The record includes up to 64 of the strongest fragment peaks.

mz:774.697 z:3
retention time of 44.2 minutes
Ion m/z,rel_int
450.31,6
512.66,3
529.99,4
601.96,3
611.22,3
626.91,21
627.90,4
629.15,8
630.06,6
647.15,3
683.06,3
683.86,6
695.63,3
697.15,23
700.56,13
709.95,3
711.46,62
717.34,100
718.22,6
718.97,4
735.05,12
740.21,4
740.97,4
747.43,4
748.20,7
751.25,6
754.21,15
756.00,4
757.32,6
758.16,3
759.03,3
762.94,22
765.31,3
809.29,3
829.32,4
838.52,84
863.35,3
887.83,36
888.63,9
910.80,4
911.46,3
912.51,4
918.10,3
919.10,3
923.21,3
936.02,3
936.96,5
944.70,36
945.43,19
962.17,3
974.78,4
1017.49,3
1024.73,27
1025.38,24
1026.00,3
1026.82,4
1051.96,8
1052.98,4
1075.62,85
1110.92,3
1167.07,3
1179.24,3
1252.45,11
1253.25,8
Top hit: TATC[Carbamidomethyl]NVEFFPMLC[Carbamidomethyl]GSAFKNK
How sure: near certain, 99%
Next best: -
Chemical formula: C102H156N26O30S3; Share of listed intensity explained: 53%; Cleavages seen: 8 of 19; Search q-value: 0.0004; Protein: Elongation factor G (fusA, A0A2T5IP98); Observed mass: 2321.069 Da
Labelled peaks: y11²⁺ 626.91, b6 647.15, y12²⁺ 700.56, y18³⁺ 717.34, y14²⁺ 838.52, y15²⁺ 887.83, y8 911.46, y16²⁺ 944.70, y17²⁺ 1025.38, y18²⁺ 1075.62, y11 1252.45

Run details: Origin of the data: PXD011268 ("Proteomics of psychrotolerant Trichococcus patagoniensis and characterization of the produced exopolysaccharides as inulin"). Material from Trichococcus patagoniensis was analysed. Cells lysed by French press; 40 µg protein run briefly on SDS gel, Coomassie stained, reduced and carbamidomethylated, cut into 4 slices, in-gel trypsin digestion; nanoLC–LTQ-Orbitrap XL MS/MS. Recorded for this sample: strain: DSM 18806T; material: cells; treatment: growth at 30 °C; extract: French press lysate, in-gel tryptic digest; fraction: gel slice b. The proteins had been digested by trypsin. Fragmentation = CID. Fragments were measured at unit resolution, so match them within 0.5 m/z.